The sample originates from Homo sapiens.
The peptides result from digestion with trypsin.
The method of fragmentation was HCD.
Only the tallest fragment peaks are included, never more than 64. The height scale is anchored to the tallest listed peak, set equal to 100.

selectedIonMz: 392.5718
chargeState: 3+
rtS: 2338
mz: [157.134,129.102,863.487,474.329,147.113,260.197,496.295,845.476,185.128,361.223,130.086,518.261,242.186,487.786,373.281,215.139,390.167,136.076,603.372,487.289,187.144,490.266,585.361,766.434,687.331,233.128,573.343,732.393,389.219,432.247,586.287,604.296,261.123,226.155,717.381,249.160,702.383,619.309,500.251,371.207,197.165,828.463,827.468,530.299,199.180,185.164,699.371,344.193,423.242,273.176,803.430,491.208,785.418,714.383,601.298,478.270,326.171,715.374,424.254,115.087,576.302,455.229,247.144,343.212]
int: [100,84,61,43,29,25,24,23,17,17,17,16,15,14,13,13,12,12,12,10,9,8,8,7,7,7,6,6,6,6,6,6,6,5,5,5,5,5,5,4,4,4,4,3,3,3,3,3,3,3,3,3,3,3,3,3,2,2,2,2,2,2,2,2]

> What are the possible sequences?
AIKPYQ[Deamidated]TLIK
Probability: 99%

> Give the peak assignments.
mz,ion
129.10,y1-18
130.09,y1-17
136.08,immonium Y
147.11,y1
157.13,a2
185.13,b2
187.14,y3^2+
215.14,int. TL
226.16,int. KP
233.13,int. PY-28
242.19,y2-18
260.20,y2
261.12,int. PY
373.28,y3
389.22,int. KPY
390.17,int. PYQ[Deamidated]
423.24,y7-18^2+
432.25,y7^2+
474.33,y4
487.29,y8-18^2+
487.79,y8-17^2+
496.30,y8^2+
518.26,int. KPYQ[Deamidated]
573.34,b5
585.36,y5-18
603.37,y5
604.30,int. PYQ[Deamidated]TL
702.38,b6
717.38,int. PYQ[Deamidated]TLI
766.43,y6
785.42,b7-18
803.43,b7
845.48,y7-18
863.49,y7

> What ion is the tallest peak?
Peak at m/z 157.134, assigned a2: the first 2 residues (AI), charge 1+, minus CO.